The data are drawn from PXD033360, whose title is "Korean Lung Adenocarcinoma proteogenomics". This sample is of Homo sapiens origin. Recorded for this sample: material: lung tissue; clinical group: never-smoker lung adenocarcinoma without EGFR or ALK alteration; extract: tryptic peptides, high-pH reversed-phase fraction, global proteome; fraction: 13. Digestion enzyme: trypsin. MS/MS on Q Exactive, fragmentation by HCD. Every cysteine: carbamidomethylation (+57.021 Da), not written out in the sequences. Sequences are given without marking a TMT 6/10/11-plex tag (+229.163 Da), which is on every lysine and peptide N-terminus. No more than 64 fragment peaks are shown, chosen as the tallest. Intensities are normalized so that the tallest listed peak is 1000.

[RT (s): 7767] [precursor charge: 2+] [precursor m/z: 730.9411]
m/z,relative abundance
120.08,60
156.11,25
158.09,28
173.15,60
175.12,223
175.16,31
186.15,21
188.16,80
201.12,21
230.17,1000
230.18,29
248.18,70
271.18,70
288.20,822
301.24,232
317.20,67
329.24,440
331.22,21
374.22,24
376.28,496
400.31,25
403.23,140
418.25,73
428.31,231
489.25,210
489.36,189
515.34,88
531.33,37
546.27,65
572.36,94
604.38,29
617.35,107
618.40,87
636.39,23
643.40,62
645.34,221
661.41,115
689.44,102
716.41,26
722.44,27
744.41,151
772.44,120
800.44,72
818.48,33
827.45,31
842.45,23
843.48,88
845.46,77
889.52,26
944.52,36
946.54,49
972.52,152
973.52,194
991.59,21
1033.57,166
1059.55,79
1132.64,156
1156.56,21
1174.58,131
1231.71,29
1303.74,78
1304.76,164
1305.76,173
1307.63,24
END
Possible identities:
1. VVSGAEAELK (99%)
Monoisotopic mass: 1459.8652 Da | Matched intensity: 49% | Backbone bonds with an ion: 9 of 9 | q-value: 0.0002 | Source protein: Obscurin-like protein 1 (OBSL1, O75147) | Taxon: Homo sapiens | Order not shown by the fragments: none
Labelled peaks:
- 230.17: whole tag
- 301.24: a1
- 329.24: b1
- 376.28: y1
- 400.31: a2
- 428.31: b2
- 489.36: y2
- 515.34: b3
- 572.36: b4
- 618.40: y3
- 643.40: b5
- 689.44: y4
- 772.44: b6
- 818.48: y5
- 843.48: b7
- 889.52: y6
- 944.52: a8
- 946.54: y7
- 972.52: b8
- 1033.57: y8
- 1132.64: y9